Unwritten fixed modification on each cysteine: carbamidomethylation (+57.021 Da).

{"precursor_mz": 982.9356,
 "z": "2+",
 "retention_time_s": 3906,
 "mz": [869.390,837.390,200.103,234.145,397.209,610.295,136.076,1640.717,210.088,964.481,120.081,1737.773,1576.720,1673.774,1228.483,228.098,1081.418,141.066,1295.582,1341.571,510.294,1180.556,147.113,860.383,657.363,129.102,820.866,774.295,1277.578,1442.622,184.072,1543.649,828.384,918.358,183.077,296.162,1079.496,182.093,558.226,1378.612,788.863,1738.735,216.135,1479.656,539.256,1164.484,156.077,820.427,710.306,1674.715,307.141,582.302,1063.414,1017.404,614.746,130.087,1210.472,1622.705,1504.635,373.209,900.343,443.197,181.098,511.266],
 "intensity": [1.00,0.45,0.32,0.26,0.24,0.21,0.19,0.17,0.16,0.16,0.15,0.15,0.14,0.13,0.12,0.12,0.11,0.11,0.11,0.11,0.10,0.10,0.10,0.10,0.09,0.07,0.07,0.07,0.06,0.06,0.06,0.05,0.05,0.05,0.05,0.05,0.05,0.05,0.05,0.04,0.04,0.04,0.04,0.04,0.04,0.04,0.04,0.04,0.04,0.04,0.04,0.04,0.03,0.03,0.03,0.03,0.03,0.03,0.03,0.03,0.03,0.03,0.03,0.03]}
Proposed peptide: [+27.9949]-NTPPTMDTDGSYFLYSK
How sure: 0.80
Neutral mass: 1963.857 Da
Peak labels: 147.113 = y1+; 234.145 = y2+; 397.209 = y3+; 510.294 = y4+; 657.363 = y5+; 820.427 = y6+; 964.481 = y8+; 1180.556 = y10+; 1295.582 = y11+; 129.102 = y1-H2O+; 130.087 = y1-NH3+; 216.135 = y2-H2O+; 1277.578 = y11-H2O+; 296.162 = int TPP; 120.081 = imm(F); 136.076 = imm(Y)

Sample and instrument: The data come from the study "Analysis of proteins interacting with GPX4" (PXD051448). Organism: Homo sapiens. Sample conditions: strain: HEK293T; material: cell lysate; genotype: overexpression of Flag-GPX4; extract: anti-Flag immunoprecipitation. Protease: trypsin. Fragment spectra were generated by HCD and measured on LTQ Orbitrap.